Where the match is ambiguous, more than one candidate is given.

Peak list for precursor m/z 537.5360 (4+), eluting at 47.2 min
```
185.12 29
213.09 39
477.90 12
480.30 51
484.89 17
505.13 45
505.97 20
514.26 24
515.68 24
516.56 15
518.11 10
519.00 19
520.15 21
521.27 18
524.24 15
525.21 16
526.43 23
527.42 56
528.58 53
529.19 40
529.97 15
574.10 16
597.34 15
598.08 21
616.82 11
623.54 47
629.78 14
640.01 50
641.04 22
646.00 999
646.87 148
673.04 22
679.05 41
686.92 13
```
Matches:
1) LVSQSSHQSPQLTHLLESR (0.99)
Mods: none | Monoisotopic mass: 2146.1131 Da | Precursor mass error: +0.8 ppm | Intensity explained: 55% | Backbone bonds with an ion: 2 of 18
Annotated peaks: a2+ (185.12), b2+ (213.09), b10++ (526.43), y17+++ (646.00)

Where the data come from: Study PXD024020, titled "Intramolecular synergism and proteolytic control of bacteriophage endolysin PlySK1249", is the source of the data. The study's record names Streptococcus agalactiae FSL S3-026 and Streptococcus dysgalactiae subsp. equisimilis SK1249. Digested with trypsin. Fragment masses are of low resolution, good to about 0.5 m/z.